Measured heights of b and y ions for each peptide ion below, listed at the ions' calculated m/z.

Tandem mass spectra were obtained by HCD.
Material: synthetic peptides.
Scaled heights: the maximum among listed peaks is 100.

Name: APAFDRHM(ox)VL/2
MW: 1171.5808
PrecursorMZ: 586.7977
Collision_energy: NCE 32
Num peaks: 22
132.102 2 y1
169.097 71 b2
231.170 9 y2
240.134 32 b3
378.206 4 y3
387.203 5 b4
398.198 25 b7^2
467.234 7 y7^2
471.716 100 b8^2
502.230 6 b5
502.753 14 y8^2
515.265 6 y4
521.250 29 b9^2
551.279 98 y9^2
658.331 11 b6
671.366 13 y5
786.393 25 y6
795.390 25 b7
933.461 53 y7
942.425 8 b8
1004.498 78 y8
1101.551 10 y9

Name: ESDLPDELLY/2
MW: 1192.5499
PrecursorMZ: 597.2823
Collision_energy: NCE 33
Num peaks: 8
182.081 100 y1
295.165 24 y2
332.109 16 b3
445.193 6 b4
657.273 4 b6
786.315 42 b7
899.399 26 b8
1012.483 5 b9

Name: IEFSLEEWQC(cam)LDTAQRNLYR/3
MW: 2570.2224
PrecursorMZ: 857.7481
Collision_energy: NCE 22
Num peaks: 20
243.134 33 b2
390.202 7 b3
425.238 3 y6^2
477.234 6 b4
511.281 3 y8^2
568.794 3 y9^2
590.318 5 b5
625.336 1 y10^2
705.351 6 y11^2
719.361 4 b6
769.381 13 y12^2
848.404 15 b7
862.420 24 y13^2
926.942 30 y14^2
991.463 63 y15^2
1034.483 1 b8
1048.005 24 y16^2
1091.521 37 y17^2
1165.055 100 y18^2
1229.576 15 y19^2

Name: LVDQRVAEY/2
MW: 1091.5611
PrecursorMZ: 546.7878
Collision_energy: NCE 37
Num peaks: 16
182.081 47 y1
213.160 26 b2
306.677 3 b5^2
311.124 2 y2
328.187 3 b3
382.161 1 y3
391.730 1 b7^2
481.229 1 y4
612.346 18 b5
637.330 9 y5
711.415 6 b6
765.389 94 y6
782.452 10 b7
880.416 100 y7
911.495 11 b8
979.484 23 y8

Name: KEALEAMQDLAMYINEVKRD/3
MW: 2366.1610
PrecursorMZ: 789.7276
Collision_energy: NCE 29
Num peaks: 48
134.045 1 y1
258.145 15 b2
290.146 24 y2
321.676 1 b6^2
329.182 17 b3
380.701 16 y6^2
387.197 4 b7^2
418.241 20 y3
437.243 25 y7^2
442.266 20 b4
451.226 5 b8^2
508.740 44 b9^2
517.309 26 y4
518.775 37 y8^2
565.282 27 b10^2
571.309 25 b5
584.295 41 y9^2
600.800 37 b11^2
619.814 24 y10^2
642.346 29 b6
646.352 22 y5
666.320 12 b12^2
676.356 18 y11^2
733.869 11 y12^2
747.852 6 b13^2
760.395 100 y6
773.386 27 b7
797.898 14 y13^2
804.394 2 b14^2
863.419 18 y14^2
873.479 70 y7
898.937 37 y15^2
901.445 7 b8
925.937 3 b16^2
963.458 39 y16^2
1016.472 58 b9
1020.000 18 y17^2
1036.542 72 y8
1055.519 43 y18^2
1120.040 33 y19^2
1129.556 11 b10
1167.583 50 y9
1200.593 35 b11
1238.620 33 y10
1331.633 15 b12
1351.704 4 y11
1466.731 2 y12
1494.697 2 b13

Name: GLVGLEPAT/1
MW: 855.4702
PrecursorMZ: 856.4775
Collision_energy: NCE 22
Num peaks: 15
120.066 1 y1
171.113 1 b2
191.103 2 y2
270.181 3 b3
288.155 42 y3
327.203 3 b4
417.198 19 y4
440.287 15 b5
530.282 1 y5
569.329 100 b6
587.304 5 y6
666.382 3 b7
686.372 6 y7
737.419 10 b8
799.456 1 y8